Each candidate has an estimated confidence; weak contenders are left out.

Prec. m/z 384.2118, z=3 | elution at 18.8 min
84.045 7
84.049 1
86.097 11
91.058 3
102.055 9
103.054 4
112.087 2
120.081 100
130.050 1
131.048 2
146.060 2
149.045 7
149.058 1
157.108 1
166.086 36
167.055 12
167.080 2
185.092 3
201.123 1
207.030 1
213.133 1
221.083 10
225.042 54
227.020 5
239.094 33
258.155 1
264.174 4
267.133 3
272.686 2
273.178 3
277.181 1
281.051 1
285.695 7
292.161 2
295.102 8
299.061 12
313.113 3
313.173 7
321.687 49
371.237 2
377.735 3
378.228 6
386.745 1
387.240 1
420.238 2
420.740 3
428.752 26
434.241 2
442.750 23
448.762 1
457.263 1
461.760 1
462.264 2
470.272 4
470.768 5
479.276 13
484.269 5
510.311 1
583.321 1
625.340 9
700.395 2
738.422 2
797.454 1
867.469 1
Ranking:
1. RTLRDIETF - confident, 99%
PTMs: none
Elemental formula: C50H83N15O16
Backbone bonds with an ion: 7 of 8
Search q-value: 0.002
Protein match: Eukaryotic initiation factor 4A-I (EIF4A1, P60842)
Taxon: Homo sapiens
Neutral mass: 1149.614 Da
Residues whose order the peaks leave open: R1-T2
Fragment annotation:
166.086 → y1
267.133 → y2
258.155 → b2
371.237 → b3
264.174 → b4++
321.687 → b5++
378.228 → b6++
442.750 → b7++
510.311 → b4-NH3
625.340 → b5-NH3
313.173 → b5-NH3++
738.422 → b6-NH3
867.469 → b7-NH3
484.269 → b8-H2O++
84.045 → imm(E-H2O)
86.097 → imm(L/I)
102.055 → imm(E)
112.087 → imm(R-NH3)
120.081 → imm(F)

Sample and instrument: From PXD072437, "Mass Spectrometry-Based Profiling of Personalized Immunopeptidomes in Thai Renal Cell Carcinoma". The sample was taken from Homo sapiens. The sample: material: kidney tumour tissue; clinical group: renal cell carcinoma; extract: HLA class I immunopeptides (W6/32 immunoprecipitation); fraction: 2. Peptides analyzed as is, no protease digest. The instrument was Q Exactive HF.